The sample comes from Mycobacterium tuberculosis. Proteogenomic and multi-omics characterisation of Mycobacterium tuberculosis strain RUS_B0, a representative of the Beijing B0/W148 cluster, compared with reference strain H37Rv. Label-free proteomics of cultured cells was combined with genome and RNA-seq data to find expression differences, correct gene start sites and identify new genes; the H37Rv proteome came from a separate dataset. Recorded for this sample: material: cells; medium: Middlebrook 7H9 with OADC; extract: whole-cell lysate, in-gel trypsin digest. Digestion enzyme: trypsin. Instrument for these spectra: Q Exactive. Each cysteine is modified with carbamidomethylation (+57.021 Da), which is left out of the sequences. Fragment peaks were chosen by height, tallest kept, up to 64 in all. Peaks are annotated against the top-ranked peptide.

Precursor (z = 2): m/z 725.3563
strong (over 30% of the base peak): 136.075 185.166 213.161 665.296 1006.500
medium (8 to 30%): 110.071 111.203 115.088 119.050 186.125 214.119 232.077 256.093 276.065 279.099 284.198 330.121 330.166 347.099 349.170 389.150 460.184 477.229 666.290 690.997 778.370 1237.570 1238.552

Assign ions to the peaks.
349.170: y3 +SDK; 477.229: y5 +GA; 665.296: y7 +GM; 778.370: y8 +I; 1006.500: y10 +DL; 1237.570: y12 +AC; 213.161: b2 +LV; 284.198: b3 +A; 185.166: a2; 232.077: internal-AC; 276.065: internal-CD; 389.150: internal-CDL

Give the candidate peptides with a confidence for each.
LVACDLIGMGASDK [very strong, 99%]

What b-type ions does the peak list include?
b2 and b3.

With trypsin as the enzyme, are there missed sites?
It has none.